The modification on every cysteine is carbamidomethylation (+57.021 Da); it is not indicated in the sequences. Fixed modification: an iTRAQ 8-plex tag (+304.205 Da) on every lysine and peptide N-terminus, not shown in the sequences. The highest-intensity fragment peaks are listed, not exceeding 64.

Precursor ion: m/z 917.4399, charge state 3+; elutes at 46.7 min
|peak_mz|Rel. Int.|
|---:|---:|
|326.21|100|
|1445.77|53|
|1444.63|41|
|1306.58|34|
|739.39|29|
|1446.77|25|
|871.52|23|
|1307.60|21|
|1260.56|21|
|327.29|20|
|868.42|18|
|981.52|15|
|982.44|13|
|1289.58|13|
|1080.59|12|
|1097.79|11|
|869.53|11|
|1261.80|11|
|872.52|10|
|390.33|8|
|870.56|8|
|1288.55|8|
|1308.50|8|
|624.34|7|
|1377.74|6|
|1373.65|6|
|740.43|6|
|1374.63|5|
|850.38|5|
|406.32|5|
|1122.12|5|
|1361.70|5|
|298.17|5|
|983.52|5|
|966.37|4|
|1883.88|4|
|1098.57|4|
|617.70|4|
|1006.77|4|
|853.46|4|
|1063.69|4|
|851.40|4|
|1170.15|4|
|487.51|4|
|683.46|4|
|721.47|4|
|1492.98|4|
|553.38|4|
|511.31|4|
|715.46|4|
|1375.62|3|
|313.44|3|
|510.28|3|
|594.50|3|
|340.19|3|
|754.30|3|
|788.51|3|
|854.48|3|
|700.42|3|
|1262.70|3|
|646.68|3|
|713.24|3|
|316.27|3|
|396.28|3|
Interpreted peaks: 510.28 is y4; 624.34 is y5; 739.39 is y6; 868.42 is y7; 981.52 is y8; 1080.59 is y9; 1306.58 is y11; 1377.74 is y12; 406.32 is b1; 553.38 is b2; 871.52 is b5; 1097.79 is b7; 1373.65 is b9; 1444.63 is b10; 1006.77 is b15^2; 721.47 is y6-H2O; 850.38 is y7-H2O; 1289.58 is y11-NH3; 853.46 is b5-H2O; 1260.56 is b8 or b19^2; 740.43 is y6 13C; 869.53 is y7 13C; 872.52 is b5 13C; 1307.60 is y11 13C; 1374.63 is b9 13C
Rank 1: TFCGTPEYLAPEVLEDNDYGR 90%
Theoretical neutral mass: 2749.2848 Da; Neutral mass: 2749.298 Da; Order taken from the database: C3-T5, P6-E7, Y8-L9, P11-E12, D18-R21

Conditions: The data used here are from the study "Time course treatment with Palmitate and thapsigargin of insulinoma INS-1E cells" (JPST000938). Sampled organism(s): Rattus rattus. The sample: material: INS-1E insulinoma cells; strain: INS-1E. Enzyme used for proteolysis: trypsin. The measurements used LTQ Orbitrap Velos as the mass spectrometer and CID for fragmentation. Fragments were measured at unit resolution, so match them within 0.5 m/z.